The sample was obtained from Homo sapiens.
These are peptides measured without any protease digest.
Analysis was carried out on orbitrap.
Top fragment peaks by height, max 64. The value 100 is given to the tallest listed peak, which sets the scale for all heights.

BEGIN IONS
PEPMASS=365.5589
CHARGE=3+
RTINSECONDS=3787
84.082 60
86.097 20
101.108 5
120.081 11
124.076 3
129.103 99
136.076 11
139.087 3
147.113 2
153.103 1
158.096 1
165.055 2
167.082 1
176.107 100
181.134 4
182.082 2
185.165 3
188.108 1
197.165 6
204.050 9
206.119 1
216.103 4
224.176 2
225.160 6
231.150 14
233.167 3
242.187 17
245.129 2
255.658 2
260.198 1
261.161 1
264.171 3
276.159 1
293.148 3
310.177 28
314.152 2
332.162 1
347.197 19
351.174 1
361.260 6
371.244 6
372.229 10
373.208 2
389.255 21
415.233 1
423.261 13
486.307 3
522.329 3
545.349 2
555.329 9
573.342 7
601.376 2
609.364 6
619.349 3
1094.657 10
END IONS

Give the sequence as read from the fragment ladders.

Precursor: m/z 365.5589; charge: 3+; neutral mass: 1093.655 Da.

y series, reading in from the C-terminus, initial value water plus a proton (19.018):
y1 182.082: +163.064 = Y
y2 310.177: +128.095 = K
y3 423.261: +113.084 = L/I
y4 522.329: +99.068 = V
y5 609.364: +87.035 = S
From the last y ion to the whole peptide (MH+): 485.30 = a stretch that the mass alone does not identify

We read the b series from the N-terminus, starting from a proton (1.007):
b2 242.187: +241.180 = a gap (could be K + L/I, in either order)
b3 389.255: +147.068 = F
b4 486.307: +97.052 = P
b5 573.342: +87.035 = S

Together the steps give [241.180]FPSVLKY, with each open stretch written as its mass. Any L could be I.

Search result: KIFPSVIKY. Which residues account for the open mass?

KI accounts for the 241.180 gap (calc. 241.179).
Its calculated mass is 1093.654 Da, and the precursor gives 1093.655.

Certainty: confident, 99%
Ion assignments: 182.082: y_1 +Y, 310.177: y_2 +K, 423.261: y_3 +I, 522.329: y_4 +V, 609.364: y_5 +S, 242.187: b_2 +KI, 389.255: b_3 +F, 486.307: b_4 +P, 573.342: b_5 +S, 293.148: y_2-NH3, 224.176: b_2-H2O, 225.160: b_2-NH3, 371.244: b_3-H2O, 372.229: b_3-NH3, 555.329: b_5-H2O, 101.108: a_1, 361.260: a_3, 545.349: a_5, 1094.657: precursor, 314.152: internal FPS-H2O, 332.162: internal FPS, 84.082: Imm-K-NH3, 86.097: Imm-L/I, 120.081: Imm-F, 136.076: Imm-Y